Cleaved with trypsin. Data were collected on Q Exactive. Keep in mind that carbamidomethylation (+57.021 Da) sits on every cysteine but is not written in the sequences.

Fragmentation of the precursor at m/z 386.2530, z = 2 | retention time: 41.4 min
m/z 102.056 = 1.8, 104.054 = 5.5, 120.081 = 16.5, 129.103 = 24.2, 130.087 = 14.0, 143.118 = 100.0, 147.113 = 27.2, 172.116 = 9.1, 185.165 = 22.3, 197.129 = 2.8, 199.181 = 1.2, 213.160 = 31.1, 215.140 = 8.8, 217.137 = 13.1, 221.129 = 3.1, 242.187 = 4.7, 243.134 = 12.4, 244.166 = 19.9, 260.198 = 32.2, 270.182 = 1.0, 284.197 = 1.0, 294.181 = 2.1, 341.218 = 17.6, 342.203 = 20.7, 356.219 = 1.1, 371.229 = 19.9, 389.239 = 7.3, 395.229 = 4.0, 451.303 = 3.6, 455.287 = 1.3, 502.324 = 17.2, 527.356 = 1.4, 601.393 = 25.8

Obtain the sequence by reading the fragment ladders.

The precursor is at m/z 386.2530, its charge is 2+, and its neutral mass is 770.491 Da.

y series read C-terminus first; origin at water plus a proton (19.018):
y1 147.113: +128.095 = K
y2 260.198: +113.085 = L/I
y3 389.239: +129.041 = E
y4 502.324: +113.085 = L/I
y5 601.393: +99.069 = V
Last y ion to MH+: 170.11 = a gap that fits A + V, or G + L/I (order open)

Reading, N- to C-terminus: [170.11]VLELK (unresolved stretches are given as masses). L is written for L/I.

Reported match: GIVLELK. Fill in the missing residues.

GI weighs 170.106, for the gap of 170.11.
Its calculated mass is 770.490 Da, and the precursor gives 770.491.

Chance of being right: 98%
Matched peaks: {"102.056": "Imm-E", "129.103": "y(1)-H2O", "130.087": "y(1)-NH3", "143.118": "a(2)", "147.113": "y(1)", "185.165": "int(IV-CO)", "213.160": "int(IV)", "215.140": "int(LE-CO)", "242.187": "a(3)", "243.134": "int(LE)", "260.198": "y(2)", "270.182": "b(3)", "342.203": "int(VLE)", "356.219": "int(LEL)", "371.229": "y(3)-H2O", "389.239": "y(3)", "455.287": "int(IVLE)", "502.324": "y(4)", "601.393": "y(5)"}